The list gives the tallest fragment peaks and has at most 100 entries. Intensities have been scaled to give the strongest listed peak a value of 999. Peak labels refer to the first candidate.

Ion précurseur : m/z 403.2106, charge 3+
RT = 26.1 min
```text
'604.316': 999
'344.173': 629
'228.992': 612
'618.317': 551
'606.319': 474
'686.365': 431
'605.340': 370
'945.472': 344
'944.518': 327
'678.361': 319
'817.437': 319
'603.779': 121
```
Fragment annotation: y2-NH3 = 344.173, b6 = 604.316, y5-NH3 = 686.365, y6 = 817.437, y8 = 945.472
First choice: VYAGNVDKWR
Estimated probability: 90%
Elemental formula: C55H82N16O15
Monoisotopic mass: 1206.6146 Da
Bonds covered: 3 of 9
Taxon: Flavobacterium johnsoniae
Measured neutral mass: 1206.610 Da
Order taken from the database: V1-Y2, A3-G4, N5-V6, D7-R10

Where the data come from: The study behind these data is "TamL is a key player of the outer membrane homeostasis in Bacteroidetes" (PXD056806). The sample was sourced from Flavobacterium johnsoniae. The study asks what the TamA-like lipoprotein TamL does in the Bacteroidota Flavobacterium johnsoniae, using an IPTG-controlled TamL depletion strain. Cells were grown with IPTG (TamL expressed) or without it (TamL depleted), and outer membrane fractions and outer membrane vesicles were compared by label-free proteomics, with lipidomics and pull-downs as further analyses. Conditions of this sample: medium: CYE medium. The digestion used trypsin. Instrument of acquisition: timsTOF Pro.